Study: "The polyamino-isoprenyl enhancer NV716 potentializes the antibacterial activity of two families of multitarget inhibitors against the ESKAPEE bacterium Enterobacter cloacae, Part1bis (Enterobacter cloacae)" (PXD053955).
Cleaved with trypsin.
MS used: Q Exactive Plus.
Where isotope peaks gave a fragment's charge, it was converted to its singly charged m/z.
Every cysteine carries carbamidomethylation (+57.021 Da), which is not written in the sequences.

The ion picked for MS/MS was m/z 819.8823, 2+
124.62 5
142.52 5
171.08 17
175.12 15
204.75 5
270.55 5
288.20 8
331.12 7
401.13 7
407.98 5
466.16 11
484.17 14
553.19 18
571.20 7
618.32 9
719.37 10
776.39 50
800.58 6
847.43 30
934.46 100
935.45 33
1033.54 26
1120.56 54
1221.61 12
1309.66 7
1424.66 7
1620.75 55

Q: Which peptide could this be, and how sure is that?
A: QSDSTSVSAGTSNELR
How sure: 0.99
Other contenders: -

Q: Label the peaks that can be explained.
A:
175.12 → y1 +R
288.20 → y2 +L
618.32 → y5 +SNE
719.37 → y6 +T
776.39 → y7 +G
847.43 → y8 +A
934.46 → y9 +S
1033.54 → y10 +V
1120.56 → y11 +S
1221.61 → y12 +T
331.12 → b3 +QSD
401.13 → b4-NH3

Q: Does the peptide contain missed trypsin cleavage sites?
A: No missed cleavages.

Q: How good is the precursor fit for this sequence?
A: The error is +0.5 ppm, given a calculated m/z of 819.8819.

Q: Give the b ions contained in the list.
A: b3.